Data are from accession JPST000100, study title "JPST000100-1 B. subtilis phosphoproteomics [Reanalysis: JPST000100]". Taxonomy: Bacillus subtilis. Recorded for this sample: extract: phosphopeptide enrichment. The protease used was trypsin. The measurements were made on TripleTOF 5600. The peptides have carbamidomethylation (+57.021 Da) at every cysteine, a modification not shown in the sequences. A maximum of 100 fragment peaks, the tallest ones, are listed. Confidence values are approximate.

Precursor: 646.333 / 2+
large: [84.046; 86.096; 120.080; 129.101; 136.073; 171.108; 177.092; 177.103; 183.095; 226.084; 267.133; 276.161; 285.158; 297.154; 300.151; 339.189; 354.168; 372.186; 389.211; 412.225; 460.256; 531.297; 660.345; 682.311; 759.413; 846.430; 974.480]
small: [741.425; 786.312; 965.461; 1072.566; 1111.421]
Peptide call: GFIGASVEAANQK
Conf.: very high, 99%
Share of listed intensity explained: 42%; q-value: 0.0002; From protein: CTP synthase (pyrG, P13242); Location: 523-535; Residues the ladder does not order: G1-I3, G4-A5, V7-E8, N11-K13
Interpreted peaks: 84.046 -> immonium E-H2O, 86.096 -> immonium L/I, 120.080 -> immonium F, 177.103 -> a2, 372.186 -> y3-NH3, 389.211 -> y3, 460.256 -> y4, 531.297 -> y5, 759.413 -> y7, 846.430 -> y8, 974.480 -> y10